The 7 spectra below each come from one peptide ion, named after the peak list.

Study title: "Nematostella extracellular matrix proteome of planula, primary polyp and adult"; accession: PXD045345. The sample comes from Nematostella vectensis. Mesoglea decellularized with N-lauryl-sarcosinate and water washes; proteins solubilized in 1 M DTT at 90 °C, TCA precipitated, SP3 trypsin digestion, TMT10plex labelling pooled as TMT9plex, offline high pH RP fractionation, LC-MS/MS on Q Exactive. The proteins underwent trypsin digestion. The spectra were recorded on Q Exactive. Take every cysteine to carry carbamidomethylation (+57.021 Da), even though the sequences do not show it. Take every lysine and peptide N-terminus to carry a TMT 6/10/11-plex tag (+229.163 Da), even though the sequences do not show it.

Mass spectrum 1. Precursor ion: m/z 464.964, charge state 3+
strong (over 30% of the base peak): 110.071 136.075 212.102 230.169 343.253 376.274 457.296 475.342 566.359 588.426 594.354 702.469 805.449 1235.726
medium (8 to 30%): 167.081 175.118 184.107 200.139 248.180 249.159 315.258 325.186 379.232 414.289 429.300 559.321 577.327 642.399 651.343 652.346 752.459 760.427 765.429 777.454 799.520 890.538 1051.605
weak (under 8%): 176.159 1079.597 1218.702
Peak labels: y1+ (376.274), y2+ (475.342), y3+ (588.426), y4+ (702.469), y5+ (799.520), b1+ (343.253), b2+ (457.296), b3+ (594.354), b5+ (805.449), b3-NH3+ (577.327), a1+ (315.258), a2+ (429.300), a3+ (566.359), a5+ (777.454), int. PN-CO (184.107), int. PN (212.102), int. PNI (325.186), imm(H) (110.071), cleaved tag (230.169)
Proposed peptide: LNHPNIVK (high)
Modified residues: only the fixed ones
Calculated monoisotopic mass: 1391.8655 Da
Explained intensity: 71%
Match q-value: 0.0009

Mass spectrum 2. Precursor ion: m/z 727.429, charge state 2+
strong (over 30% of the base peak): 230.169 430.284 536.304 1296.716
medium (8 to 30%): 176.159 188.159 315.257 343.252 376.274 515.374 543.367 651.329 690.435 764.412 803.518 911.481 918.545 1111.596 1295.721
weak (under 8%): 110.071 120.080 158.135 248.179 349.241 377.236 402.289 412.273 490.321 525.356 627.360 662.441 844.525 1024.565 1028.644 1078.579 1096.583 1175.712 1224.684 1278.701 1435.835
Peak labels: y1+ (376.274), y2+ (536.304), y3+ (651.329), y4+ (764.412), y5+ (911.481), y6+ (1024.565), y7+ (1111.596), b1+ (343.252), b2+ (430.284), b3+ (543.367), b4+ (690.435), b5+ (803.518), b6+ (918.545), b7+ (1078.579), b2-H2O+ (412.273), b3-H2O+ (525.356), a1+ (315.257), a2+ (402.289), a3+ (515.374), a4+ (662.441), imm(F) (120.080), cleaved tag (230.169)
Proposed peptide: LSIFLDCK (high)
Modified residues: only the fixed ones
Calculated monoisotopic mass: 1452.8416 Da
Explained intensity: 70%
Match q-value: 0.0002

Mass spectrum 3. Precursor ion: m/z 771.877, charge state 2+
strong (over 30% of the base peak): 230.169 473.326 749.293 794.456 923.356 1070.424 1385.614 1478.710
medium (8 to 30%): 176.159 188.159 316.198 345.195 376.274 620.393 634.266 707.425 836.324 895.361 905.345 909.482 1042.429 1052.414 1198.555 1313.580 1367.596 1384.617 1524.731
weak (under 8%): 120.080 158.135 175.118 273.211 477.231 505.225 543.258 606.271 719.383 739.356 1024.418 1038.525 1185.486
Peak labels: y1+ (376.274), y2+ (473.326), y3+ (620.393), y4+ (707.425), y5+ (794.456), y6+ (909.482), y7+ (1038.525), y8+ (1198.555), b1+ (345.195), b2+ (505.225), b3+ (634.266), b4+ (749.293), b5+ (836.324), b6+ (923.356), b7+ (1070.424), b6-H2O+ (905.345), b7-H2O+ (1052.414), a2+ (477.231), a3+ (606.271), a6+ (895.361), a7+ (1042.429), imm(F) (120.080), cleaved tag (230.169)
Proposed peptide: DCEDSSFPK (high)
Modified residues: only the fixed ones
Calculated monoisotopic mass: 1541.7438 Da
Explained intensity: 69%
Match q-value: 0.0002

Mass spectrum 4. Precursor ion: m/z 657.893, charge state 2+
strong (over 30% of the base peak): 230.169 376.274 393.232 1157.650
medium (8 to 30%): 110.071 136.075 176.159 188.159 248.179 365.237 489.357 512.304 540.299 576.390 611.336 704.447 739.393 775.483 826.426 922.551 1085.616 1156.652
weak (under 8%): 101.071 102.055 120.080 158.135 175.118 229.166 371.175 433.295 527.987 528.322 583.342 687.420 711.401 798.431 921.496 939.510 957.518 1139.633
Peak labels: y1+ (376.274), y2+ (489.357), y3+ (576.390), y4+ (704.447), y5+ (775.483), y6+ (922.551), b1+ (393.232), b2+ (540.299), b3+ (611.336), b4+ (739.393), b5+ (826.426), b6+ (939.510), y4-NH3+ (687.420), b6-H2O+ (921.496), a1+ (365.237), a2+ (512.304), a3+ (583.342), a4+ (711.401), a5+ (798.431), imm(Q) (101.071), imm(F) (120.080), imm(Y) (136.075), cleaved tag (230.169)
Proposed peptide: YFAQSLK (high)
Modified residues: only the fixed ones
Calculated monoisotopic mass: 1313.7749 Da
Explained intensity: 67%
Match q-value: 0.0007

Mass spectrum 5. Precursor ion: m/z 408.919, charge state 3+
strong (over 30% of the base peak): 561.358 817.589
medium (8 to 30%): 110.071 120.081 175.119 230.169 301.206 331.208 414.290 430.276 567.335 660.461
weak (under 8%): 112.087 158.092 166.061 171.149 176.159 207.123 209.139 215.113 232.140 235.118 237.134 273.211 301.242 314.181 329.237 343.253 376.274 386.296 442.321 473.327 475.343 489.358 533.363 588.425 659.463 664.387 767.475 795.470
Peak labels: y1+ (175.119), y2+ (232.140), y3+ (331.208), y4+ (430.276), y5+ (567.335), y6+ (664.387), b1+ (301.206), b2+ (414.290), b3+ (561.358), b5+ (795.470), y1-NH3+ (158.092), y2-NH3+ (215.113), y3-NH3+ (314.181), a1+ (273.211), a2+ (386.296), a3+ (533.363), a5+ (767.475), int. PH-CO (207.123), int. HV-CO (209.139), int. PH (235.118), int. HV (237.134), imm(H) (110.071), imm(R-NH3) (112.087), imm(F) (120.081), cleaved tag (230.169)
Proposed peptide: ALFPHVVGR (high)
Modified residues: only the fixed ones
Calculated monoisotopic mass: 1223.7342 Da
Explained intensity: 60%
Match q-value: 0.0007

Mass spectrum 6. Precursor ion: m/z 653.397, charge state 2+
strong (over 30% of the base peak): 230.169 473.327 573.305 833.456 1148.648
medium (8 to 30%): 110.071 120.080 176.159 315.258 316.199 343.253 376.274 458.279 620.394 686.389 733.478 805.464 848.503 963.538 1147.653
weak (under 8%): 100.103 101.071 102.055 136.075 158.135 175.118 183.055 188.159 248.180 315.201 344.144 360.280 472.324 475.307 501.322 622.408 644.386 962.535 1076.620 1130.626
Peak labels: y1+ (376.274), y2+ (473.327), y3+ (620.394), y4+ (733.478), y5+ (848.503), y6+ (963.538), b1+ (343.253), b2+ (458.279), b3+ (573.305), b4+ (686.389), b5+ (833.456), a1+ (315.258), a5+ (805.464), precursor-H2O++ (644.386), int. DDL (344.144), imm(F) (120.080), cleaved tag (230.169)
Proposed peptide: LDDLFPK (high)
Modified residues: only the fixed ones
Calculated monoisotopic mass: 1304.7746 Da
Explained intensity: 74%
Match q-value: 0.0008

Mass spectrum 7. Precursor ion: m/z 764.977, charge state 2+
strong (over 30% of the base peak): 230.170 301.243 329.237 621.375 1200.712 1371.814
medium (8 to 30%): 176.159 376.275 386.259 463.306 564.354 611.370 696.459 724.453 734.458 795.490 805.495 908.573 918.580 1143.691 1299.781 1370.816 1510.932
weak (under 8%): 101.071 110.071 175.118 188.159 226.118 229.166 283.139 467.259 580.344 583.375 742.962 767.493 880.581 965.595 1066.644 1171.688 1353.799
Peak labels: y1+ (376.275), y2+ (463.306), y3+ (564.354), y4+ (621.375), y5+ (734.458), y6+ (805.495), y7+ (918.580), y9+ (1143.691), y10+ (1200.712), b1+ (329.237), b2+ (386.259), b4+ (611.370), b5+ (724.453), b6+ (795.490), b7+ (908.573), b8+ (965.595), b9+ (1066.644), a1+ (301.243), a4+ (583.375), a5+ (696.459), a6+ (767.493), a7+ (880.581), int. PQ (226.118), int. GPQ (283.139), int. PQLAIG (580.344), imm(Q) (101.071), cleaved tag (230.170)
Proposed peptide: VGPQLAIGTSK (high)
Modified residues: only the fixed ones
Calculated monoisotopic mass: 1527.9390 Da
Explained intensity: 78%
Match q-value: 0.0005